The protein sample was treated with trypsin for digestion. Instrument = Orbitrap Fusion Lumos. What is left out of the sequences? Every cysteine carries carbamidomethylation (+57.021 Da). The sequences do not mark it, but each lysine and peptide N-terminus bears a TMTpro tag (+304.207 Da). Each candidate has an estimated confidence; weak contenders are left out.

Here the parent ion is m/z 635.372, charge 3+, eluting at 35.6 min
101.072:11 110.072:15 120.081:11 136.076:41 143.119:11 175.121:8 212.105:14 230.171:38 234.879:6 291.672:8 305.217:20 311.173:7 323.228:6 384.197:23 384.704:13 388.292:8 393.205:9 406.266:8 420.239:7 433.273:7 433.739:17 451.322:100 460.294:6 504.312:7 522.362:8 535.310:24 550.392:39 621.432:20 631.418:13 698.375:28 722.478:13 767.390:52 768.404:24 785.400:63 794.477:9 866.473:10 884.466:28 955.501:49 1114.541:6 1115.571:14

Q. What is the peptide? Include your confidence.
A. TEYSVAVQTAVK
Probability: 99%
Close rivals: none found

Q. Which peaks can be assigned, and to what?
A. 101.072 = imm Q | 136.076 = imm Y | 305.217 = cleaved tag | 406.266 = b1+ | 451.322 = y1+ | 535.310 = b2+ | 550.392 = y2+ | 621.432 = y3+ | 698.375 = b3+ | 722.478 = y4+ | 767.390 = b4-H2O+ | 785.400 = b4+ | 866.473 = b5-H2O+ | 884.466 = b5+ | 955.501 = b6+